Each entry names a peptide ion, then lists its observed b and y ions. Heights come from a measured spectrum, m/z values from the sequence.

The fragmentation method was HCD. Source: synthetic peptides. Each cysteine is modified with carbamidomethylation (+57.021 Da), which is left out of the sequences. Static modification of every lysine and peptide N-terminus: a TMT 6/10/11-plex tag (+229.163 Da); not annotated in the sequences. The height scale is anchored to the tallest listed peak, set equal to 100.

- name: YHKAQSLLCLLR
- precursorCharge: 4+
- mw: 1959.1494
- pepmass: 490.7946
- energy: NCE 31
m/e	INTENSITY	Annotation
175.119	30.0	y(1)
265.650	14.0	b(2) 2+
281.163	6.0	y(4) 2+
288.203	12.0	y(2)
296.522	21.0	b(3) 3+
320.201	15.0	b(4) 3+
337.705	6.0	y(5) 2+
362.887	52.0	b(5) 3+
391.898	50.0	b(6) 3+
393.234	3.0	b(1)
401.287	21.0	y(3)
429.592	10.0	b(7) 3+
444.279	23.0	b(3) 2+
479.797	39.0	b(4) 2+
543.827	28.0	b(5) 2+
561.318	100.0	y(4)
587.343	60.0	b(6) 2+
643.885	50.0	b(7) 2+
674.402	83.0	y(5)
700.427	17.0	b(8) 2+
787.486	11.0	y(6)
874.518	25.0	y(7)
1002.576	5.0	y(8)

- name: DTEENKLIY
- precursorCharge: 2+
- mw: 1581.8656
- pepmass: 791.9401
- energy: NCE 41
m/e	INTENSITY	Annotation
182.081	2.0	y(1)
295.165	1.0	y(2)
345.197	95.0	b(1)
446.245	36.0	b(2)
575.287	70.0	b(3)
588.319	100.0	b(6) 2+
644.861	39.0	b(7) 2+
701.403	7.0	b(8) 2+
704.330	70.0	b(4)
765.507	11.0	y(4)
818.373	66.0	b(5)
879.550	9.0	y(5)
1008.593	4.0	y(6)
1137.635	3.0	y(7)
1175.631	2.0	b(6)
1238.683	4.0	y(8)

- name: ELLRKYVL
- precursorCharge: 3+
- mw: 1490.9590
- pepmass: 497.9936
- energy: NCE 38
m/e	INTENSITY	Annotation
132.102	19.5	y(1)
231.170	21.9	y(2)
359.213	51.2	b(1)
371.245	26.8	b(4) 2+
454.300	34.2	y(5) 2+
472.297	100.0	b(2)
510.842	24.4	y(6) 2+
567.384	58.5	y(7) 2+
585.381	34.2	b(3)
631.405	4.9	b(6) 2+
741.482	12.2	b(4)
751.492	17.1	y(4)